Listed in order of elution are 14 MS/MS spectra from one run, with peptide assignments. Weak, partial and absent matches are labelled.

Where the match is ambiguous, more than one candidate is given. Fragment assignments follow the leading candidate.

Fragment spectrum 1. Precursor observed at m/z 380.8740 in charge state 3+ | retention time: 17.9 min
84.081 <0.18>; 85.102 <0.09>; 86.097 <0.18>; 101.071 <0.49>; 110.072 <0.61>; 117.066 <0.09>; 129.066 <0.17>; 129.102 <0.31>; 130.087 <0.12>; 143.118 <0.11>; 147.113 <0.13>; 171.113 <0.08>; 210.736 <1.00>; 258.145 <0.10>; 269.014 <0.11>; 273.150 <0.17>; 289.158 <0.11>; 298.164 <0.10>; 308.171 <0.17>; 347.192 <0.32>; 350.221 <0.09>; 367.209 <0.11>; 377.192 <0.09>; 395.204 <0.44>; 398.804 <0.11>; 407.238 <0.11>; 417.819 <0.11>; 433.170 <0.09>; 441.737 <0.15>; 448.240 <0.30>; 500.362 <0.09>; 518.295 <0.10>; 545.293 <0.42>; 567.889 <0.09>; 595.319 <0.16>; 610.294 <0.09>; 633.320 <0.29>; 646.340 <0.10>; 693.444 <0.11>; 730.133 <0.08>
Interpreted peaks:
147.113	y1 +K
347.192	y3 +AE
448.240	y4 +T
545.293	y5 +P
273.150	y5²⁺
646.340	y6 +T
441.737	y8²⁺ +HV
258.145	b3 +SGI
395.204	b4 +H
595.319	b6 +VT
298.164	b6²⁺
129.102	y1-H2O
130.087	y1-NH3
377.192	b4-H2O
289.158	b6-H2O²⁺
117.066	a2
367.209	a4
143.118	internal GI-CO
171.113	internal GI
308.171	internal GIH
350.221	internal IHV
407.238	internal GIHV
84.081	immonium K-NH3
86.097	immonium L/I
110.072	immonium H
Candidate: SGIHVTPTAEK selected as M+1
Probability: 0.99
Molecular formula: C49H82N14O17 | Explained intensity: 61% | Protein: NAD-reducing hydrogenase HoxS subunit beta (hoxH, P22320) | Precursor neutral mass: 1139.600 Da (M+1 peak)

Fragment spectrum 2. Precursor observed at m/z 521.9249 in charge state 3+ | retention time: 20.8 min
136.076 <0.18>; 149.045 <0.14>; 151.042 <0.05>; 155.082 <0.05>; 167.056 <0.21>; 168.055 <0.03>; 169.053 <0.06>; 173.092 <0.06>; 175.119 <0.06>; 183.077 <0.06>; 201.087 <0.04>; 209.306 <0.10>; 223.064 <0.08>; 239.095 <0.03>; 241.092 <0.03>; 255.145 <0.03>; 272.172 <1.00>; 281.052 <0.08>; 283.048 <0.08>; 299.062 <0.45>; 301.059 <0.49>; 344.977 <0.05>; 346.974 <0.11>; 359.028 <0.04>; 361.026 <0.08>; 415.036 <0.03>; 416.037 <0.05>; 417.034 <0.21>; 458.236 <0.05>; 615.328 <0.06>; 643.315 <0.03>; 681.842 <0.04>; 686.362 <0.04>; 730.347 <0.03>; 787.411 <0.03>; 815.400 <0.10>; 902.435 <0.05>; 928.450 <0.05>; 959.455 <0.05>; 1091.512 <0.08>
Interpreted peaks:
175.119	y1 +R
272.172	y2 +P
458.236	y4 +AD
643.315	y6 +GQ
730.347	y7 +S
681.842	y12²⁺
201.087	b2 +EA
255.145	y2-NH3
183.077	b2-H2O
615.328	b5-H2O
686.362	b6-H2O
815.400	b7-H2O
902.435	b8-H2O
959.455	b9-H2O
173.092	a2
136.076	immonium Y
Candidate: EAYLRAESGQADPR selected as M+1
Probability: 0.90
Molecular formula: C65H103N21O24 | Explained intensity: 42% | Protein: Helix-turn-helix XRE-family like protein (H16_B1672, Q0K0L7) | Precursor neutral mass: 1562.753 Da (M+1 peak)

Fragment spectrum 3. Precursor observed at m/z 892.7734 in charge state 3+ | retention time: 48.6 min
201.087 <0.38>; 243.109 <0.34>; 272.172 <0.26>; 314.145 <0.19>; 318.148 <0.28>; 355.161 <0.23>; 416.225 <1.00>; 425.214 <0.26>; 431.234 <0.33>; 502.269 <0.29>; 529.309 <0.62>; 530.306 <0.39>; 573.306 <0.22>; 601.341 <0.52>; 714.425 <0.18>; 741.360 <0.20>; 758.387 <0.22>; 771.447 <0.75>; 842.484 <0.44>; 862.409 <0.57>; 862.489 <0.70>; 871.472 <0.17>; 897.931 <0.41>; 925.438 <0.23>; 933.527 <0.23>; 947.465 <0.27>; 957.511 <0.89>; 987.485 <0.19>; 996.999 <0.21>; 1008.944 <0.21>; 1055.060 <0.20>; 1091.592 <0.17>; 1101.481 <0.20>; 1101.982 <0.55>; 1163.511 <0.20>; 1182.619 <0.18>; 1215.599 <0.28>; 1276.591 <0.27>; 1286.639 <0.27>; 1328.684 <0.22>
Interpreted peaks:
431.234	y4
530.306	y5 +V
601.341	y6 +A
714.425	y7 +L
771.447	y8 +G
842.484	y9 +A
957.511	y10 +D
1286.639	y13 +DDV
243.109	b2 +NQ
314.145	b3 +A
1163.511	b11
1276.591	b12 +L
Candidate: NQASVAHPNEDLLDDVDAGLAVNAAR selected as M+1
Probability: 0.99
Molecular formula: C111H179N35O42 | Explained intensity: 35% | Protein: Abortive infection protein-like C-terminal domain-containing protein (PHG148, Q7WXI6) | Precursor neutral mass: 2675.298 Da (M+1 peak)

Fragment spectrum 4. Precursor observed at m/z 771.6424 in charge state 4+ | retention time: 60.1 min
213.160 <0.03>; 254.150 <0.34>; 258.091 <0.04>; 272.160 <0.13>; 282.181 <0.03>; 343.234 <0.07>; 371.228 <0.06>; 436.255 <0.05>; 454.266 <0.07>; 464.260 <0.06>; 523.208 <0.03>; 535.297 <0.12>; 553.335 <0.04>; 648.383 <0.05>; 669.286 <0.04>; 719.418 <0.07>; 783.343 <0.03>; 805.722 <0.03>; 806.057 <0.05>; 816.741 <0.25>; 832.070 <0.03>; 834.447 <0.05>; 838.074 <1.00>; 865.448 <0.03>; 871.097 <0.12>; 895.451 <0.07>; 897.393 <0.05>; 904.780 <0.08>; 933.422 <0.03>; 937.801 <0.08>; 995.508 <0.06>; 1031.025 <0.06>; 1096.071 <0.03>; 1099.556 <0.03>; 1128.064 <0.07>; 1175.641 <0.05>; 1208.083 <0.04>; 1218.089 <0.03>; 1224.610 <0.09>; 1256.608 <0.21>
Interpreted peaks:
464.260	y4
535.297	y5 +A
648.383	y6 +L
719.418	y7 +A
834.447	y8 +D
1175.641	y11 +EVL
865.448	y16²⁺
995.508	y18²⁺ +LM(ox)
1031.025	y19²⁺ +A
1099.556	y20²⁺ +H
1128.064	y21²⁺ +G
1208.083	y22²⁺ +C(cam)
805.722	y22³⁺
1256.608	y23²⁺ +P
838.074	y23³⁺
871.097	y24³⁺ +V
904.780	y25³⁺ +T
937.801	y26³⁺ +V
272.160	b3 +ASL
371.228	b4 +V
1218.089	b23²⁺
1096.071	y21-CH4SO²⁺
1224.610	y23-CH4SO²⁺
254.150	b3-H2O
454.266	b5-H2O
553.335	b6-H2O
343.234	a4
213.160	internal LV
258.091	internal PC(cam)
523.208	internal PC(cam)GHA
806.057	y22³⁺+i
Candidate: ASLVTVPC(cam)GHALM(ox)GERPDEVLDALAAFAR selected as M+1
Probability: 0.99
Molecular formula: C133H216N38O42S2 | Explained intensity: 85% | Protein: Alpha/beta hydrolase (H16_A1312, Q0KC19) | Precursor neutral mass: 3082.540 Da (M+1 peak)

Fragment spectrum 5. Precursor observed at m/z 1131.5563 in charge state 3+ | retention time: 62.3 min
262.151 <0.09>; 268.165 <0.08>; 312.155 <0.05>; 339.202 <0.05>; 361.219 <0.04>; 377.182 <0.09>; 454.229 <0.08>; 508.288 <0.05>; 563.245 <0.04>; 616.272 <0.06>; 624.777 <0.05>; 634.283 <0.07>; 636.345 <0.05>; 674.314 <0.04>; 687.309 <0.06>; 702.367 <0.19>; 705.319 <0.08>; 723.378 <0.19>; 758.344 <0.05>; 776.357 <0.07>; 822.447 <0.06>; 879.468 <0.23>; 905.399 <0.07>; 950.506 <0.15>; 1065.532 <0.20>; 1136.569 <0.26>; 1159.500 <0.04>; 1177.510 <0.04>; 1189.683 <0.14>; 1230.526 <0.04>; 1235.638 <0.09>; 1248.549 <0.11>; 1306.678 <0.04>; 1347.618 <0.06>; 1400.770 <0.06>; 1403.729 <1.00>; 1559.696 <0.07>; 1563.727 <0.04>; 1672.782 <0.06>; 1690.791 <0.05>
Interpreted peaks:
377.182	b4
563.245	b6 +DA
634.283	b7 +A
705.319	b8 +A
776.357	b9 +A
905.399	b10 +E
1177.510	b14
1248.549	b15 +A
1347.618	b16 +V
1690.791	b19 +ETL
1235.638	y26-H2O²⁺
616.272	b7-H2O
687.309	b8-H2O
758.344	b9-H2O
1159.500	b14-H2O
1559.696	b18-H2O
1672.782	b19-H2O
268.165	internal PAV
339.202	internal PAVA
454.229	internal PAVAD
Candidate: GTAFDAAAAEGGSAAVETLPAVADAGVSQFVSREVA
Probability: 0.90
Molecular formula: C146H230N40O53 | Explained intensity: 31% | Protein: Electron transfer flavoprotein subunit alpha (fixB, Q0KDF9) | Precursor neutral mass: 3391.647 Da

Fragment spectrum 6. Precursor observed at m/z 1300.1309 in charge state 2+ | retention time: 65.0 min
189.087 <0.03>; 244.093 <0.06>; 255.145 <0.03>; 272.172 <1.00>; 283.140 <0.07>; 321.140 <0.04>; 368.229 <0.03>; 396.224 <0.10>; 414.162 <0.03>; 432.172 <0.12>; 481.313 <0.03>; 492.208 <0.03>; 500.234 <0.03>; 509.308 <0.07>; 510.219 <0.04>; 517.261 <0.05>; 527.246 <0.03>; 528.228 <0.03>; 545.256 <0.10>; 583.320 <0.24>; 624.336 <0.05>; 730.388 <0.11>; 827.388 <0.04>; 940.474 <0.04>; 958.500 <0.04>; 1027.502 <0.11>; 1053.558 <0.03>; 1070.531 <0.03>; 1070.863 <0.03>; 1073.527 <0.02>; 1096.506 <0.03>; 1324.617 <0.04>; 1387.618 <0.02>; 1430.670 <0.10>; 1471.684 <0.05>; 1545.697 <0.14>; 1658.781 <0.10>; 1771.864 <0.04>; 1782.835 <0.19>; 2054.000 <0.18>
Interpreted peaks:
272.172	y2 +PR
583.320	y5 +PVD
730.388	y6 +F
958.500	y8 +EV
1073.527	y9 +D
1430.670	y12 +GNW
1545.697	y13 +N(deam)
1658.781	y14 +L
1771.864	y15 +I
2054.000	y19
1027.502	y19²⁺
189.087	b2 +ST
432.172	b4 +DQ
545.256	b5 +L
827.388	b9
940.474	b10 +I
1053.558	b11 +L
255.145	y2-NH3
414.162	b4-H2O
527.246	b5-H2O
528.228	b5-NH3
517.261	a5
244.093	internal DQ
283.140	internal PGGA
396.224	internal QLPG
509.308	internal PGGAIL
Candidate: STDQLPGGAILN(deam)GNWDEVFPVDPR selected as M+1
Probability: 0.90
Molecular formula: C115H172N30O39 | Explained intensity: 82% | Protein: Uptake hydrogenase large subunit (hoxG, P31891) | Precursor neutral mass: 2598.247 Da (M+1 peak)

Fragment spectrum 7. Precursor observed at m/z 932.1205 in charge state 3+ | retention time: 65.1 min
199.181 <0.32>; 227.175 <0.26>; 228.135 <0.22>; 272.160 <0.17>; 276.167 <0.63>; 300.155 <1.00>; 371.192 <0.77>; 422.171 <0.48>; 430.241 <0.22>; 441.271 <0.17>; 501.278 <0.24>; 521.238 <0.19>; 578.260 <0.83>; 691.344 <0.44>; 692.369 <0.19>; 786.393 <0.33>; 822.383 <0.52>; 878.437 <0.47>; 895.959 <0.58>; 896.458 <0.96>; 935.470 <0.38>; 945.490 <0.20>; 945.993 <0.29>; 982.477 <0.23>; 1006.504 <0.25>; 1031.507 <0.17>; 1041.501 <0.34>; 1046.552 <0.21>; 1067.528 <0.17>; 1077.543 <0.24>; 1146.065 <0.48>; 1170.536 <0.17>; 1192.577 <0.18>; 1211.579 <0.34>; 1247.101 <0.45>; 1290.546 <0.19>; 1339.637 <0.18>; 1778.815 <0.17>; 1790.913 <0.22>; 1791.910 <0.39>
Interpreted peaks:
422.171	y3 +C(cam)DK
521.238	y4 +V
578.260	y5 +G
691.344	y6 +L
822.383	y7 +M
935.470	y8 +L
1006.504	y9 +A
1077.543	y10 +A
1192.577	y11 +D
1339.637	y12 +F
1778.815	y16
1031.507	y19²⁺ +VAL
1146.065	y22²⁺ +GTA
1211.579	y23²⁺ +M
1247.101	y24²⁺ +A
300.155	b3 +DAI
371.192	b4 +A
272.160	a3
Candidate: DAIAMGTAVALSHNTFDAALMLGVC(cam)DK selected as M+2
Probability: 0.99
Molecular formula: C119H194N32O39S3 | Explained intensity: 51% | Protein: Phosphogluconate dehydratase (edd1, Q0KCF2) | Precursor neutral mass: 2793.340 Da (M+2 peak)

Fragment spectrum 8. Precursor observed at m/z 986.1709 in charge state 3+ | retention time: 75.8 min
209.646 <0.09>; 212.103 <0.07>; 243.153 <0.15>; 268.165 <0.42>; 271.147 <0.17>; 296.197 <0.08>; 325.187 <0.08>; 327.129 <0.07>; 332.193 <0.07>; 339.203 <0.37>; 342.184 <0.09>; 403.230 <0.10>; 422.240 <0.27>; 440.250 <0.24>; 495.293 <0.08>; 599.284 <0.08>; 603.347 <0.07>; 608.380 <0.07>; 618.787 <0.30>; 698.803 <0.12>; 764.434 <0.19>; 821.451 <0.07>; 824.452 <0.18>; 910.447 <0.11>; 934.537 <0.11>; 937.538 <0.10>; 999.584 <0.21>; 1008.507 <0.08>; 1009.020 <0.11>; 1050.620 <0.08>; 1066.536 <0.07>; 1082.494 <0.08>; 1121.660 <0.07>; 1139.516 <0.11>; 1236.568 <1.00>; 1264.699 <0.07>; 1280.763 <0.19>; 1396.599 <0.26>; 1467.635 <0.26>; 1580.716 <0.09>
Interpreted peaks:
332.193	y3 +NAK
403.230	y4 +A
603.347	y6 +SL
910.447	y8 +FC(cam)
1082.494	y10 +GD
1139.516	y11 +G
1236.568	y12 +P
618.787	y12²⁺
1396.599	y13 +C(cam)
698.803	y13²⁺
1467.635	y14 +A
1580.716	y15 +I
268.165	b3 +(+26)-AGL
339.203	b4 +A
440.250	b5 +T
764.434	b8 +PNI
821.451	b9 +G
934.537	b10 +L
422.240	b5-H2O
212.103	internal PN
325.187	internal PNI
327.129	internal PGGD
495.293	internal PNIGL
608.380	internal PNIGLL
Candidate: (+26)-AGLATPNIGLLTDIIAC(cam)PGGDFC(cam)SLANAK
Probability: 0.90
Explained intensity: 72% | Protein: Nitrite/sulfite reductase (cysI1, Q0K7E6) | Precursor neutral mass: 2955.491 Da

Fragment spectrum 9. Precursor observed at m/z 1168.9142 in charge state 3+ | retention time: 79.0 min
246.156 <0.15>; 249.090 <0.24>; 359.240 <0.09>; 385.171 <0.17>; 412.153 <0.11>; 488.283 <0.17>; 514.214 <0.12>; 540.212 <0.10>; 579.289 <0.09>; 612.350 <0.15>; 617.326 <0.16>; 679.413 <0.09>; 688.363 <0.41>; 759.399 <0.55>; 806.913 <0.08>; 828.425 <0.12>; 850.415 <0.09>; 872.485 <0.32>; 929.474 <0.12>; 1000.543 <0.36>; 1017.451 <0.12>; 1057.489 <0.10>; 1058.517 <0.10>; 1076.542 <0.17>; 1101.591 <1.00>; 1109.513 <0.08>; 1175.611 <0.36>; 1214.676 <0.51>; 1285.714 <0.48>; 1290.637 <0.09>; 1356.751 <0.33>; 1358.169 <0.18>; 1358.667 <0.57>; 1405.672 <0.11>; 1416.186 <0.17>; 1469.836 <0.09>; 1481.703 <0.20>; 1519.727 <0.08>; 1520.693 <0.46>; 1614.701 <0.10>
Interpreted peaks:
246.156	y2 +AR
359.240	y3 +I
488.283	y4 +E
617.326	y5 +E
688.363	y6 +A
759.399	y7 +A
872.485	y8 +L
1000.543	y9 +Q
1101.591	y10 +T
1214.676	y11 +I
1285.714	y12 +A
1356.751	y13 +A
1469.836	y14 +L
612.350	b5
828.425	b7 +TD
929.474	b8 +T
1076.542	b9 +F
1175.611	b10 +V
1290.637	b11 +N(deam)
1405.672	b12 +D
1520.693	b13 +D
1017.451	b18²⁺
1109.513	b20²⁺ +LA
385.171	internal DPTA
514.214	internal PTADE
Candidate: HTLFITDTFVN(deam)DDPTADELAAITQLAAEEIAR selected as M+2
Probability: 0.90
Molecular formula: C154H240N38O55 | Explained intensity: 74% | Protein: Malic enzyme (NADP) (maeB, Q0KCX7) | Precursor neutral mass: 3503.721 Da (M+2 peak)

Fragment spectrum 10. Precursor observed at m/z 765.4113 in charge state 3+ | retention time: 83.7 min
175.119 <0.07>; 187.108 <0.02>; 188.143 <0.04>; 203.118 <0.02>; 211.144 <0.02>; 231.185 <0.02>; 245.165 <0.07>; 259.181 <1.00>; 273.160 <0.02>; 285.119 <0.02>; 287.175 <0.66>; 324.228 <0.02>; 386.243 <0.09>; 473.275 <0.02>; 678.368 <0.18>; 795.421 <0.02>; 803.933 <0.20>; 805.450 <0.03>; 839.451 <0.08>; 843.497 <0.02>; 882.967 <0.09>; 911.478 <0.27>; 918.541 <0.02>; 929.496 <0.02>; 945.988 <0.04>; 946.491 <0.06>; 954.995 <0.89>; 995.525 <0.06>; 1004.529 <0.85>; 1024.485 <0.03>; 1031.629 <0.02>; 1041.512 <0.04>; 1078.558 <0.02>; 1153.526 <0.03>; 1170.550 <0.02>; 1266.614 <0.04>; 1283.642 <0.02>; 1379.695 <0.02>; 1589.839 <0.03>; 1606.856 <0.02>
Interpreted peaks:
175.119	y1 +R
678.368	y5
1041.512	y8 +TFD
1170.550	y9 +E
1283.642	y10 +L
1606.856	y13 +PLL
803.933	y13²⁺
839.451	y14²⁺ +A
882.967	y15²⁺ +S
911.478	y16²⁺ +G
954.995	y17²⁺ +S
1004.529	y18²⁺ +V
287.175	b2 +(+26)-LF
386.243	b3 +V
473.275	b4 +S
1024.485	y8-NH3
1153.526	y9-NH3
1266.614	y10-NH3
1379.695	y11-NH3
1589.839	y13-NH3
795.421	y13-NH3²⁺
945.988	y17-H2O²⁺
995.525	y18-H2O²⁺
259.181	a2
187.108	internal VS
211.144	internal PL
324.228	internal PLL
946.491	y17-H2O²⁺+i
Candidate: (+26)-LFVSGSAPLLLETFDAFRER
Probability: 0.85
Not ruled out: something else (0.15)
Explained intensity: 94% | Precursor neutral mass: 2293.212 Da

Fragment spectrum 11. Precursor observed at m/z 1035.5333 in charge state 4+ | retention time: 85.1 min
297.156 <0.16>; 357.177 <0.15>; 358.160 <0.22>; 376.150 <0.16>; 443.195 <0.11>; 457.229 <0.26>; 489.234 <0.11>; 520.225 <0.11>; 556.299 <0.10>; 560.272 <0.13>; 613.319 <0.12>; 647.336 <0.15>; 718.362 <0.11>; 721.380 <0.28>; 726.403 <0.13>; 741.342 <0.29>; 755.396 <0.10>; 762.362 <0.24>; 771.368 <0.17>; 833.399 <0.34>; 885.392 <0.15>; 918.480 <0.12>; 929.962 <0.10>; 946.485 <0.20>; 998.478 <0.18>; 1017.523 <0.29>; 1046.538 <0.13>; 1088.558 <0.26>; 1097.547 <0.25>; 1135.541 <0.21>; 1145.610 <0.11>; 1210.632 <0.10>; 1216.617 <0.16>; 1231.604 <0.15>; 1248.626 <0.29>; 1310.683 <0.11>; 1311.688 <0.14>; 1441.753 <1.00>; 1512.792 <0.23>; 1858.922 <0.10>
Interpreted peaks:
520.225	y4
718.362	y6 +VV
918.480	y8 +SI
1046.538	y9 +Q
1145.610	y10 +V
1441.753	y13 +PAQ
721.380	y13²⁺
1512.792	y14 +A
357.177	b3 +NEI
885.392	b9
998.478	b10 +I
1097.547	b11 +V
1210.632	b12 +L
297.156	internal PAQ
Candidate: NEIGGEAVDIVLWSEDPAQFVIGALAPAQVQSIVVDEEK selected as M+3
Probability: 0.90
Molecular formula: C185H291N45O62 | Explained intensity: 40% | Protein: Transcription termination/antitermination protein NusA (nusA, Q0K9B8) | Precursor neutral mass: 4138.104 Da (M+3 peak)

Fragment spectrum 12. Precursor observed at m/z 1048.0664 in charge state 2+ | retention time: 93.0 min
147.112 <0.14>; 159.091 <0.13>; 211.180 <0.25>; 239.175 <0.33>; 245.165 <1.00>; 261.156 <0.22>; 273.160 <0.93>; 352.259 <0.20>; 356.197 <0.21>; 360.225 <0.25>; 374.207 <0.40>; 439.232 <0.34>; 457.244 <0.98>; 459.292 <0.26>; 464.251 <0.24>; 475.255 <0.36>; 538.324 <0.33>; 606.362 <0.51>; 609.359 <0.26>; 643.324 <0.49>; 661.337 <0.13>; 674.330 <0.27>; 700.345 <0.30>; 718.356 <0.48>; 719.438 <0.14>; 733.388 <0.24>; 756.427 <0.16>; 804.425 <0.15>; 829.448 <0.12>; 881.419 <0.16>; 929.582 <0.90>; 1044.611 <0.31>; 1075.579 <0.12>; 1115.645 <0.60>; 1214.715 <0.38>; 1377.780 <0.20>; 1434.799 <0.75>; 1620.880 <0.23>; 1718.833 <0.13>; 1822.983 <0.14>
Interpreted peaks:
147.112	y1 +K
261.156	y2 +N
360.225	y3 +V
459.292	y4 +V
606.362	y5 +F
719.438	y6 +I
929.582	y8 +PL
1044.611	y9 +D
1115.645	y10 +A
1214.715	y11 +V
1377.780	y12 +Y
1434.799	y13 +G
1620.880	y14 +W
1822.983	y16 +TT
273.160	b2 +(+26)-FV
374.207	b3 +T
475.255	b4 +T
661.337	b5 +W
718.356	b6 +G
881.419	b7 +Y
356.197	b3-H2O
457.244	b4-H2O
643.324	b5-H2O
700.345	b6-H2O
245.165	a2
159.091	immonium W
Candidate: (+26)-FVTTWGYVADPLIFVVNK
Probability: 0.90
Explained intensity: 77% | Protein: DctP family TRAP transporter solute-binding subunit (H16_A1328, Q0KC03) | Precursor neutral mass: 2094.118 Da

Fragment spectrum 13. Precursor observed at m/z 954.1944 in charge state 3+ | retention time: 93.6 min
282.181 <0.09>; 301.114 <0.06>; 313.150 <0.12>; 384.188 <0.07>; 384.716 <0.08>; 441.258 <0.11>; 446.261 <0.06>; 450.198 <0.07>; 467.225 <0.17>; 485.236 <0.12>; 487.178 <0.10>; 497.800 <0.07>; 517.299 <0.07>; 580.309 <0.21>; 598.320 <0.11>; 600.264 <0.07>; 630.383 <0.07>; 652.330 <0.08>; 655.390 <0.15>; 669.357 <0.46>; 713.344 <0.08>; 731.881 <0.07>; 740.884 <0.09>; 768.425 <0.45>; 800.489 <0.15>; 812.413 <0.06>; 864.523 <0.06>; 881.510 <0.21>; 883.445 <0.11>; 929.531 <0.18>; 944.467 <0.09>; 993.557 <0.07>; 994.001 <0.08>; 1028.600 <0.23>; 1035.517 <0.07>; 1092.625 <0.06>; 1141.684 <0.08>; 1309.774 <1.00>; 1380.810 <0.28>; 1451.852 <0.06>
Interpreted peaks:
446.261	y4
517.299	y5 +A
630.383	y6 +L
800.489	y8 +GL
929.531	y9 +E
1028.600	y10 +V
1141.684	y11 +I
1309.774	y13 +PA
655.390	y13²⁺
1380.810	y14 +A
1451.852	y15 +A
313.150	b3 +(+26)-QGT
384.188	b4 +A
485.236	b5 +T
598.320	b6 +L
669.357	b7 +A
768.425	b8 +V
881.510	b9 +L
467.225	b5-H2O
580.309	b6-H2O
652.330	b7-NH3
282.181	internal PAI
301.114	internal ADN
Candidate: (+26)-QGTATLAVLIDADNAAPAIVEGLLAEVAK
Probability: 0.90
Explained intensity: 77% | Protein: NYN domain-containing protein (H16_A3546, Q0K5W6) | Precursor neutral mass: 2859.561 Da

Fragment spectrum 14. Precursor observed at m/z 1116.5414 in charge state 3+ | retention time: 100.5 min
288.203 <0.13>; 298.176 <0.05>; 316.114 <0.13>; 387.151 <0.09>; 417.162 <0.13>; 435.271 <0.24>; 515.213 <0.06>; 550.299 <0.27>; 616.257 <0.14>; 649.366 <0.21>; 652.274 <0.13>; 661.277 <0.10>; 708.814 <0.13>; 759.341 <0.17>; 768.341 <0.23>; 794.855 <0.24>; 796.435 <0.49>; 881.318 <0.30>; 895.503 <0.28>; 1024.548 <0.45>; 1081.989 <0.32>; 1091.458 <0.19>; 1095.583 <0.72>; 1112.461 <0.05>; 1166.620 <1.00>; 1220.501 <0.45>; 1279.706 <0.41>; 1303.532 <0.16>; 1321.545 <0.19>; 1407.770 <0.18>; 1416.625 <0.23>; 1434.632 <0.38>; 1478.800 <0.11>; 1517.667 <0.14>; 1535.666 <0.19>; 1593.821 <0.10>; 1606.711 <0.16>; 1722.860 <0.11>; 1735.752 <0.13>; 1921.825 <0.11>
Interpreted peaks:
288.203	y2 +LR
435.271	y3 +F
550.299	y4 +D
649.366	y5 +V
796.435	y6 +F
895.503	y7 +V
1024.548	y8 +E
1095.583	y9 +A
1166.620	y10 +A
1279.706	y11 +L
1407.770	y12 +Q
1478.800	y13 +A
1593.821	y14 +D
1722.860	y15 +E
881.318	b9-NH3
1091.458	b11-NH3
1220.501	b12-NH3
1321.545	b13-NH3
661.277	b13-NH3²⁺
1434.632	b14-NH3
1535.666	b15-NH3
768.341	b15-NH3²⁺
1606.711	b16-NH3
1735.752	b17-NH3
1921.825	b19-NH3
1081.989	b21-NH3²⁺
316.114	internal AED
387.151	internal AEDA
417.162	internal TAED
Candidate: C(cam)GN(deam)GGISHNPLETITAEDAQLAAEVFVDFLR selected as M+2
Probability: 0.80
Not ruled out: C(cam)GNGGISHN(deam)PLETITAEDAQLAAEVFVDFLR selected as M+2 (0.10)
Protein: Acetylornithine deacetylase/Succinyl-diaminopimelate desuccinylase or related deacylase (H16_A1465, Q0KBM1) | Precursor neutral mass: 3346.602 Da (M+2 peak)

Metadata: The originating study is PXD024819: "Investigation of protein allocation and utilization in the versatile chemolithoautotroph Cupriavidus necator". The material is from Cupriavidus necator H16. Conditions of this sample: strain: H16 (DSM 428); genome: GCA_000009285.2; material: whole cells; setting: chemostat steady state; medium: minimal medium, ammonium limitation (fructose carbon source); dilution rate: 0.20 per hour. Digested with trypsin. Spectra from Q Exactive HF, fragmentation method HCD.